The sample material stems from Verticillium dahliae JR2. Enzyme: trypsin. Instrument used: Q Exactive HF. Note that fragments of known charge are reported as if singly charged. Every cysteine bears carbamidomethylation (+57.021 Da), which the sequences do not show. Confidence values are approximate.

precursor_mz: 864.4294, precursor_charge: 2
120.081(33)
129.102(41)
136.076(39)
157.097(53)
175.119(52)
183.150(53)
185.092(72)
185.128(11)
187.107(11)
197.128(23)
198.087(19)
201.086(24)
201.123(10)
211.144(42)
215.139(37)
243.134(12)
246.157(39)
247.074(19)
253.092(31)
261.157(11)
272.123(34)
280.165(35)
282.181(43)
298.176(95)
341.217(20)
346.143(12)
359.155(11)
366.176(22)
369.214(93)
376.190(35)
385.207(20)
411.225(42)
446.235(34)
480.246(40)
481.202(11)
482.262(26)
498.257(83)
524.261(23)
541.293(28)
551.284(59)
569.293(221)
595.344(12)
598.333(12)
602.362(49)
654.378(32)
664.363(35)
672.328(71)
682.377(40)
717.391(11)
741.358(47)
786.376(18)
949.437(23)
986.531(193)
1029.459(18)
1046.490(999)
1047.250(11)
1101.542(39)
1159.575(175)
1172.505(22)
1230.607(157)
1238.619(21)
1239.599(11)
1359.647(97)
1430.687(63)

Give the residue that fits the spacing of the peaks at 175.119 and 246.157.
A gap of 71.038 fits alanine (A), residue mass 71.037.

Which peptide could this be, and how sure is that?
SPIAEALPYNPEAEAR
Chance of being right: 99%
Other contenders: none found

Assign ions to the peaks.
136.076,immonium Y
157.097,a2+
175.119,y1+
183.150,int PI-CO
185.092,b2+
185.128,int IA
201.086,int AE
211.144,int PI
246.157,y2+
272.123,int AEA
280.165,b3-H2O+
282.181,int PIA
298.176,b3+
341.217,a4+
369.214,b4+
385.207,int IAEA
411.225,int PIAE
446.235,y4+
480.246,b5-H2O+
482.262,int PIAEA
498.257,b5+
551.284,b6-H2O+
569.293,b6+
595.344,int PIAEAL
654.378,a7+
664.363,b7-H2O+
672.328,y6+
682.377,b7+
786.376,y7+
949.437,y8+
1029.459,y9-NH3+
1046.490,y9+
1159.575,y10+
1230.607,y11+
1359.647,y12+
1430.687,y13+

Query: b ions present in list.
b2, b3, b4, b5, b6 and b7.

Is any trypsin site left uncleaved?
There are none.

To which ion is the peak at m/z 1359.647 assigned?
That's y12+ at m/z 1359.647, in other words the last 12 residues (EALPYNPEAEAR), charge 1+.